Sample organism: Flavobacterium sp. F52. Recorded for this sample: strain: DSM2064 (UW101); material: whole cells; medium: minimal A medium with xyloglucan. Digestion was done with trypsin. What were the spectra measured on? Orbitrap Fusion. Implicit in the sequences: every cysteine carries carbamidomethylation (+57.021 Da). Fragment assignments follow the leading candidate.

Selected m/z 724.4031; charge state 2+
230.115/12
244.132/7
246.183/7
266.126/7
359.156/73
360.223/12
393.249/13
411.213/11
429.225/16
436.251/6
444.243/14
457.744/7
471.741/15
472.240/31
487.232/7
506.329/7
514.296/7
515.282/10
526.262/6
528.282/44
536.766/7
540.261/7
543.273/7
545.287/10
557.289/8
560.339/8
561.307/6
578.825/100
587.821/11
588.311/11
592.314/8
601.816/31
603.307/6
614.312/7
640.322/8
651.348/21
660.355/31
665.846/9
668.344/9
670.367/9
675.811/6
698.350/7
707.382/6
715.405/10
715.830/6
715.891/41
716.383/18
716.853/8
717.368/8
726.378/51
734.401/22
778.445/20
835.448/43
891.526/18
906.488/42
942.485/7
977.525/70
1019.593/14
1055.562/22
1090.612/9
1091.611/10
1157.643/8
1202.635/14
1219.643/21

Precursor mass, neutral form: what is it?
1446.792 Da, the result of (m/z minus 1.00728) times 2.

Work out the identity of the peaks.
y2 246.183; y3 393.249; y4 506.329; y7 778.445; y8 891.526; y9 1019.593; y10 2+ 578.825; y11 2+ 660.355; b3 429.225; b4 557.289; b5 670.367; b8 942.485; b8 2+ 471.741; b9 1055.562; b9 2+ 528.282; b10 1202.635; b10 2+ 601.816; b11 2+ 651.348; y5-NH3 560.339; b3-H2O 411.213; b4-NH3 540.261; precursor-H2O 2+ 715.405; precursor-NH3 2+ 715.891; internal HQ 266.126

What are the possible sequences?
KYHQINSALFVK [99%]
Likely also present: TQEIAATSSTVNVK (2+, m/z 724.88): b2 230.115; b3 359.156; y3 360.223; b4 472.240; b5 543.273; b6 614.312; y7 734.401; y8 835.448; y9 906.488; y10 977.525; y11 1090.612; y12 1219.643